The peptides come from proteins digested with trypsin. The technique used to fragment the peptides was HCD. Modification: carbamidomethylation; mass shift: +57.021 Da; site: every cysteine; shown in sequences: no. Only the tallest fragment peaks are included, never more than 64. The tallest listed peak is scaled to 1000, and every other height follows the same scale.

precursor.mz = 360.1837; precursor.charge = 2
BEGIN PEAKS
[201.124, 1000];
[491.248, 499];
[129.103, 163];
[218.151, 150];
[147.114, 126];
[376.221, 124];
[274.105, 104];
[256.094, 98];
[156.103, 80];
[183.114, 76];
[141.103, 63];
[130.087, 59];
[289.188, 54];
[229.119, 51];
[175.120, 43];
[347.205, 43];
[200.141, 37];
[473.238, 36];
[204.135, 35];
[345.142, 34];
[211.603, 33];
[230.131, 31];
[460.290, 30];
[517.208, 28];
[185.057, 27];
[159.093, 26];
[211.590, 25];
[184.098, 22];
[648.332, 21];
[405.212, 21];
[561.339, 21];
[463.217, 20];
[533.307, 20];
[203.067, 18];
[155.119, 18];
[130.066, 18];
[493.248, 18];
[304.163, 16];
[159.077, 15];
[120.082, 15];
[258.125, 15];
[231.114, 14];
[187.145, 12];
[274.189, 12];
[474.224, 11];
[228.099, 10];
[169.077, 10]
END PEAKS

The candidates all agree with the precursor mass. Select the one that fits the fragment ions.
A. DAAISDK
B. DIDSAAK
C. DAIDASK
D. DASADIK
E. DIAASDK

B
The matched b and y ions number 1 for A, 6 for B, 1 for C, 3 for D and 3 for E.

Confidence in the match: 99%
Assigned peaks: [(147.11, "y1"), (218.15, "y2"), (289.19, "y3"), (376.22, "y4"), (491.25, "y5"), (229.12, "b2"), (129.10, "y1-H2O"), (130.09, "y1-NH3"), (200.14, "y2-H2O"), (473.24, "y5-H2O"), (474.22, "y5-NH3"), (201.12, "a2"), (159.08, "internal SA"), (185.06, "internal DS-H2O"), (203.07, "internal DS"), (256.09, "internal DSA-H2O"), (274.11, "internal DSA"), (345.14, "internal DSAA")]